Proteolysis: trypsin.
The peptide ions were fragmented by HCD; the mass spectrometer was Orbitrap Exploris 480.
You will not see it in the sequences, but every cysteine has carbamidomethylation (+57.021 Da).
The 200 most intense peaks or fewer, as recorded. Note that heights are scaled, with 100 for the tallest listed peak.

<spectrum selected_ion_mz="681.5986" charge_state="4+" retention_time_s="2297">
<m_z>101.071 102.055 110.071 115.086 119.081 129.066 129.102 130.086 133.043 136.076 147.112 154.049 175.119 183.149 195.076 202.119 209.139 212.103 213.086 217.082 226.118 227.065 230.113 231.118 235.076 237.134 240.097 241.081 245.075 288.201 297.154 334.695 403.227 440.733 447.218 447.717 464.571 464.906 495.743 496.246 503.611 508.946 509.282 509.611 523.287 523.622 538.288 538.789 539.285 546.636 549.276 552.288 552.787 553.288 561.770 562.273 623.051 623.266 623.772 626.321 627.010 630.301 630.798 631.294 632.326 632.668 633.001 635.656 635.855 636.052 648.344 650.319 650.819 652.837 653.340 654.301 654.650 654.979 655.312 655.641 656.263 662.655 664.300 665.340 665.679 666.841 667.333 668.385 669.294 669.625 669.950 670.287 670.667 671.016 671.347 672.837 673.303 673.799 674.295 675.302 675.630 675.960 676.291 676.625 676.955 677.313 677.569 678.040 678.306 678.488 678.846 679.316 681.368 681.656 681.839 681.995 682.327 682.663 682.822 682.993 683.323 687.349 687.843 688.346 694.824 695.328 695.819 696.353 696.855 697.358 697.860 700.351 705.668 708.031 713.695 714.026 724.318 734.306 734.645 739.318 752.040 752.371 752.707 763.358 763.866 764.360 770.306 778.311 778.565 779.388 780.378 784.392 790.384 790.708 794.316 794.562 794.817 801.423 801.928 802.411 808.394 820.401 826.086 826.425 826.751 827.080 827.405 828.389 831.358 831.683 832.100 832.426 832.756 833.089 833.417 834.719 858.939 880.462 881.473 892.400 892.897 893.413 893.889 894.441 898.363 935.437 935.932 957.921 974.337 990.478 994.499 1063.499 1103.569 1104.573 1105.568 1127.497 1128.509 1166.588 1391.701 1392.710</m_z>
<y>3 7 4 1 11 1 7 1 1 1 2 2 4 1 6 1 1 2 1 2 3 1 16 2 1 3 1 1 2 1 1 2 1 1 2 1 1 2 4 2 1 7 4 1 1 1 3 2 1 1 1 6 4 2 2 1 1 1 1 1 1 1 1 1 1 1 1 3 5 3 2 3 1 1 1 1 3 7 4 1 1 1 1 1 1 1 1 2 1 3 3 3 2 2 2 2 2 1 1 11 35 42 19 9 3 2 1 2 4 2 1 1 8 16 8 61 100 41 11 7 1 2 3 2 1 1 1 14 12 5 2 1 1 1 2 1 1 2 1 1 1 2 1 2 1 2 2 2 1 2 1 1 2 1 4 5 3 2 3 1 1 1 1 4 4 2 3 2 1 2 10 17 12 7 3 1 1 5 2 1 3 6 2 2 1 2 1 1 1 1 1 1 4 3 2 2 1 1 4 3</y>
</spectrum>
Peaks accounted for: y1 (147.112), y4 (403.227), y4(2+) (202.119), y6 (668.385), y6(2+) (334.695), y8 (880.462), y8(2+) (440.733), y9 (994.499), y11 (1166.588), y13 (1391.701), y13(2+) (696.353), y13(3+) (464.571), y15(2+) (801.423), b2 (230.113), b10(2+) (561.770), b12(2+) (666.841), b14(2+) (779.388), y1-18 (129.102), y1-17 (130.086), y13-18(2+) (687.349), y13-17(2+) (687.843), b2-18 (212.103), b2-17 (213.086), b9-18 (990.478), b9-18(2+) (495.743), int(PQA) (297.154), int(PGKEH) (549.276), int(PGKEHV) (648.344), Q immonium (101.071), E immonium (102.055), H immonium (110.071), b2+i (231.118), y13(3+)+i (464.906), b9-18(2+)+i (496.246), b10(2+)+i (562.273), y13-17(2+)+i (688.346), y13(2+)+i (696.855), y13(2+)+2i (697.358), y13(2+)+3i (697.860), y15(2+)+i (801.928), y8+i (881.473), y13+i (1392.710)
ID: TQPGKEHVMNPLPQATNPDHKAANK, probable
Theoretical neutral mass: 2722.3609 Da; Mass error: +1.6 ppm; Intensity explained: 16%; Bonds covered: 9 of 24; Neutral mass: 2722.365 Da; Order not fixed by the main ion series: T1-Q2, P3-N10, P11-L12, P13-Q14, A15-T16, P18-D19, H20-K21, A22-N24